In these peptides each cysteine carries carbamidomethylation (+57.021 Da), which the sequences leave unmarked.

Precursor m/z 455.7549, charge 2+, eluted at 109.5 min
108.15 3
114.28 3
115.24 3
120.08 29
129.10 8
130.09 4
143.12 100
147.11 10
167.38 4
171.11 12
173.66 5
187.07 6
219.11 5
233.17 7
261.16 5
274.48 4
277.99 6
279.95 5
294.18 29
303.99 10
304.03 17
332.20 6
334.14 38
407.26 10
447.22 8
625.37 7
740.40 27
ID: GLDAFLFK
Assignment confidence: high
Elemental formula: C45H67N9O11
Calculated monoisotopic mass: 909.4960 Da
Error: -0.8 ppm
Bond coverage: 5 of 7
Protein match: NLP/P60 family lipoprotein (HCBAA847_1055, A0AAI8QH23)
Location: 54-61
Taxon: Helicobacter cinaedi
Measured neutral mass: 909.495 Da
Stretches of unproven order: G1-L2, A4-F5
Annotated peaks: a_2+ 143.12, int(DAF) 334.14, y_2+ 294.18, immonium F 120.08, y_6+ 740.40, b_2+ 171.11, y_3+ 407.26, y_1+ 147.11, int(LDAF) 447.22, y_1-H2O+ 129.10, y_5+ 625.37, int(FL-CO) 233.17, int(AFL) 332.20, int(DA) 187.07, int(FL) 261.16, int(AF) 219.11, y_1-NH3+ 130.09

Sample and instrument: Sample: Helicobacter cinaedi CCUG 18818 = ATCC BAA-847. Bacterial cells lysed in SDS/urea, reduced with DTT, alkylated with iodoacetamide, trypsin digested, StageTip desalted; nanoLC on 50 cm C18 column, Q Exactive HF-X DDA top-15 HCD; Mascot and X! Tandem search. Experimental condition: strain: ATCC BAA-847. Enzyme used for proteolysis: trypsin.